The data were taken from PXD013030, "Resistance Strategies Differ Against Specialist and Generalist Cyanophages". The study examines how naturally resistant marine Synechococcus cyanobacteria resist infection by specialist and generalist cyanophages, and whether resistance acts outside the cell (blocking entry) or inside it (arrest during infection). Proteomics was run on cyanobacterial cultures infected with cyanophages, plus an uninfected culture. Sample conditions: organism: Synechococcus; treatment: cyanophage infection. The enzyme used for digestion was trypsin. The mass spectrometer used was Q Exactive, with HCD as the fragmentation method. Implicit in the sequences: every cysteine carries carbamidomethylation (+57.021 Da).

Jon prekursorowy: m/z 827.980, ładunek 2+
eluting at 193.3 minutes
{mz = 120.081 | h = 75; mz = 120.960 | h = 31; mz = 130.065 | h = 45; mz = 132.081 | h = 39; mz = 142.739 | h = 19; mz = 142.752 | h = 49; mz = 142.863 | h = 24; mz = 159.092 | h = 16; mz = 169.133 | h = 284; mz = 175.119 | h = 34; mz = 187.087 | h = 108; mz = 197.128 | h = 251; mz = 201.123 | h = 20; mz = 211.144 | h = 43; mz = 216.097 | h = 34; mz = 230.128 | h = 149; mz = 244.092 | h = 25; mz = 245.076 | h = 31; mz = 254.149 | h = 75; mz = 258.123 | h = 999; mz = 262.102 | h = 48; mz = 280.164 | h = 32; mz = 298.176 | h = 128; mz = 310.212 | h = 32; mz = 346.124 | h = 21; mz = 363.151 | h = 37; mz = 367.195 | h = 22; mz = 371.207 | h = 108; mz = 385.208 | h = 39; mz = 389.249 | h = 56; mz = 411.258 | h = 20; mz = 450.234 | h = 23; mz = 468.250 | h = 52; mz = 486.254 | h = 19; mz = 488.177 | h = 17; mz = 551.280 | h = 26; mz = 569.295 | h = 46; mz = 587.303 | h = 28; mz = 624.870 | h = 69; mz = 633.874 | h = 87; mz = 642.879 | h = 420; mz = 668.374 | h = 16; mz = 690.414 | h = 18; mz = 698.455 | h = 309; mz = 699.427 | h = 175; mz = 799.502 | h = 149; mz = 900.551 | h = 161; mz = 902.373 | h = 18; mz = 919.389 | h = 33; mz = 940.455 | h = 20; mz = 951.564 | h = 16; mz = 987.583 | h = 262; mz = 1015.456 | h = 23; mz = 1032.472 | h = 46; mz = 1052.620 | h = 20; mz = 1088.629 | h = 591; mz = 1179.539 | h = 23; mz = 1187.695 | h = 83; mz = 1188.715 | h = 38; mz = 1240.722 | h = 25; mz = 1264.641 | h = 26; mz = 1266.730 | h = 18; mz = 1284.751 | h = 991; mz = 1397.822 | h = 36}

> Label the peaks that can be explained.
[(175.12, "y(1)+"), (389.25, "y(3)+"), (698.46, "y(6)+"), (799.50, "y(7)+"), (900.55, "y(8)+"), (987.58, "y(9)+"), (1088.63, "y(10)+"), (1187.70, "y(11)+"), (1284.75, "y(12)+"), (642.88, "y(12)++"), (1397.82, "y(13)+"), (699.43, "y(13)++"), (258.12, "b(2)+"), (371.21, "b(3)+"), (668.37, "b(6)+"), (633.87, "y(12)-H2O++"), (690.41, "y(13)-H2O++"), (230.13, "a(2)+"), (169.13, "int(PV-CO)"), (197.13, "int(PV)"), (201.12, "int(VT)"), (211.14, "int(LP)"), (280.16, "int(PVT-H2O)"), (298.18, "int(PVT)"), (310.21, "int(LPV)"), (385.21, "int(PVTS)"), (411.26, "int(LPVT)"), (486.25, "int(PVTST)"), (587.30, "int(PVTSTT)"), (159.09, "Imm-W")]

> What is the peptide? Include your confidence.
1. AWLPVTSTTPVITLR (99%)

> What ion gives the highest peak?
The ion b(2)+ accounts for m/z 258.123: the first 2 residues (AW), charge 1+.